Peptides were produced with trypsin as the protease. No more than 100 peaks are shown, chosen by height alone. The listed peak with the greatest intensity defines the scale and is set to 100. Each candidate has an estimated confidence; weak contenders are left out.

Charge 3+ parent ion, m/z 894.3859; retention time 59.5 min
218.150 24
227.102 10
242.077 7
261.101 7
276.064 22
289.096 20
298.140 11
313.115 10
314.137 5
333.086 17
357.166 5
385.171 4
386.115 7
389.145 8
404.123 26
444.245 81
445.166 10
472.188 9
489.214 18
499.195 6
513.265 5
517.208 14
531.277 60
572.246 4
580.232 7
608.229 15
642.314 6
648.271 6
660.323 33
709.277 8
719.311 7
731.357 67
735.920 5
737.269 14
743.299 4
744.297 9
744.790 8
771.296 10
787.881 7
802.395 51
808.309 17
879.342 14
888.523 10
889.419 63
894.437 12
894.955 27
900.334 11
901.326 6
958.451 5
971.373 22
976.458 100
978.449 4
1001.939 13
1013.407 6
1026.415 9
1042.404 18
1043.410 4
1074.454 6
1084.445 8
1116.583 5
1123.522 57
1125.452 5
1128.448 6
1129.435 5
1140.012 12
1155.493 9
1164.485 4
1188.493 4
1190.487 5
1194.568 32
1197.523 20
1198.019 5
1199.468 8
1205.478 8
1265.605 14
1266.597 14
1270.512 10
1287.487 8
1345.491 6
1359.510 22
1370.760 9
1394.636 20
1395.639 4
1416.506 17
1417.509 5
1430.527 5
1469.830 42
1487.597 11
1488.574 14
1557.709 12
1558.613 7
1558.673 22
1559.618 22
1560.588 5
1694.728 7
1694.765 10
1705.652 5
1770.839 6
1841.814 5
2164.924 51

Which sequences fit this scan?
AGC[Carbamidomethyl]DLYC[Carbamidomethyl]FHYEAAFSSAAESPEAK
Probability correct: 99%
Other contenders: none

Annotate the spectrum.
* 218.150 = y2
* 444.245 = y4
* 531.277 = y5
* 660.323 = y6
* 731.357 = y7
* 802.395 = y8
* 889.419 = y9
* 976.458 = y10
* 1123.522 = y11
* 1194.568 = y12
* 1265.605 = y13
* 1394.636 = y14
* 1557.709 = y15
* 1694.765 = y16
* 1841.814 = y17
* 2164.924 = y19
* 289.096 = b3
* 404.123 = b4
* 517.208 = b5
* 1287.487 = b10
* 744.297 = b12²⁺
* 1558.613 = b13
* 1705.652 = b14
* 513.265 = y5-H2O
* 642.314 = y6-H2O
* 958.451 = y10-H2O
* 1074.454 = y19-NH3²⁺
* 1188.493 = y21-NH3²⁺
* 386.115 = b4-H2O
* 499.195 = b5-H2O
* 261.101 = a3
* 489.214 = a5
* 227.102 = internal PE
* 276.064 = internal C[Carbamidomethyl]D
* 298.140 = internal PEA
* 314.137 = internal ESP
* 333.086 = internal GC[Carbamidomethyl]D
* 385.171 = internal AESP
* 445.166 = internal C[Carbamidomethyl]FH
* 608.229 = internal YC[Carbamidomethyl]FH
* 1395.639 = y14+i

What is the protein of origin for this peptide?
Ribulose-phosphate 3-epimerase (SMACR_00452, A0A8S8ZUJ6), residues 92 to 115.

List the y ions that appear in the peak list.
y2, y4, y5, y6, y7, y8, y9, y10, y11, y12, y13, y14, y15, y16, y17 and y19.

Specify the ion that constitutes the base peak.
The signal at m/z 976.458 is annotated y10: the last 10 residues (SSAAESPEAK), charge 1+.